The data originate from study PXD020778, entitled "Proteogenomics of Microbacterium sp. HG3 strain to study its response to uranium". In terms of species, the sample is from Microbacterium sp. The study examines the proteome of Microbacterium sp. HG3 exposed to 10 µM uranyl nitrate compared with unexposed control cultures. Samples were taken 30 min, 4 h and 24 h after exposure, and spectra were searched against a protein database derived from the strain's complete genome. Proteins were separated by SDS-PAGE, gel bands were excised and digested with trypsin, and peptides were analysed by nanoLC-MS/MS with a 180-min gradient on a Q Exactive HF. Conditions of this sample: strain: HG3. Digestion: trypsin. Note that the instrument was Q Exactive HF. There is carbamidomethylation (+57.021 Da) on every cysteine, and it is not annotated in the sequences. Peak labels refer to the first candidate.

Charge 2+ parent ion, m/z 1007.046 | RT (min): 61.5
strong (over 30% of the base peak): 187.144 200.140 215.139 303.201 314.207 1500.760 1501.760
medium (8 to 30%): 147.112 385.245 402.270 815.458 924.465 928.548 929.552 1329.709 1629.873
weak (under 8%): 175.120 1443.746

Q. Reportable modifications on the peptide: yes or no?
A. Nope.

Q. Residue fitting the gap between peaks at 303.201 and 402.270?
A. gap=99.069; residue=valine (V); residue mass=99.068

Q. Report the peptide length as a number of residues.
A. Residue count: 20.

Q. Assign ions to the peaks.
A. 147.112 -> y1 +K, 303.201 -> y3 +GV, 402.270 -> y4 +V, 815.458 -> y8, 928.548 -> y9 +L, 1443.746 -> y14, 1500.760 -> y15 +G, 215.139 -> b2 +TI, 314.207 -> b3 +V, 385.245 -> b4 +A, 187.144 -> a2, 200.140 -> internal AK, 1501.760 -> y15+i

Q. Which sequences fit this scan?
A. TIVAKGDGDEVLANDLVGVK
ID confidence: almost certain

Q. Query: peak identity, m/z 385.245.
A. Ion: b4. m/z: 385.245. Corresponds to the first 4 residues (TIVA), charge 1+.